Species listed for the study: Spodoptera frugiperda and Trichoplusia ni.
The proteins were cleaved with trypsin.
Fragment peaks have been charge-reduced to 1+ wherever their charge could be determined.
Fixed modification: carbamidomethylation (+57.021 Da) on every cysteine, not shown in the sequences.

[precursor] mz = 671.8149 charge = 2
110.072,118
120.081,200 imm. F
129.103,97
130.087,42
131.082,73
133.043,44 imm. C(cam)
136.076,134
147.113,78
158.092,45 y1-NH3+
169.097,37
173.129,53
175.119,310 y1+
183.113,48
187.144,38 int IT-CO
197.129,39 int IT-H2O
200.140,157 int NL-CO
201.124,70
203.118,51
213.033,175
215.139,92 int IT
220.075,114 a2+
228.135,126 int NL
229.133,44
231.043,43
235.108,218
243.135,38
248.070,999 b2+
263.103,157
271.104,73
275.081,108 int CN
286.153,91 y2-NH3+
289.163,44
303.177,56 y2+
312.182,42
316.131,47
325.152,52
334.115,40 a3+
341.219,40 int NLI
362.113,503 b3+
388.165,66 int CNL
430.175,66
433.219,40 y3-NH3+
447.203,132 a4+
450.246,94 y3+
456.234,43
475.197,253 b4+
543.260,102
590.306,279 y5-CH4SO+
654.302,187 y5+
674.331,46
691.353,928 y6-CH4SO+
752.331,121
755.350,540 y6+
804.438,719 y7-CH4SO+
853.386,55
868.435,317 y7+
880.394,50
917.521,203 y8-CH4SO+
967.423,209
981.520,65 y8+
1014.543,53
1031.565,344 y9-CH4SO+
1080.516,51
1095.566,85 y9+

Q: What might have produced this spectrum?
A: SCNLITGM[Oxidation]FQR
Chance of being right: 0.99
Alternatives: -

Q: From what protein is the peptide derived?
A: Elongation factor 1-gamma (LOC118267505, A0A9R0EJ91, Spodoptera frugiperda), residues 345 to 355 (other genes whose proteins hold it: 2).

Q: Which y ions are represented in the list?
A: y1, y2, y3, y5, y6, y7, y8 and y9.

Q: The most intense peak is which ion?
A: It is b2+ at m/z 248.070: the first 2 residues (SC), charge 1+.

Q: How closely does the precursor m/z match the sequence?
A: The calculated m/z is 671.8157, so the error is -1.3 ppm.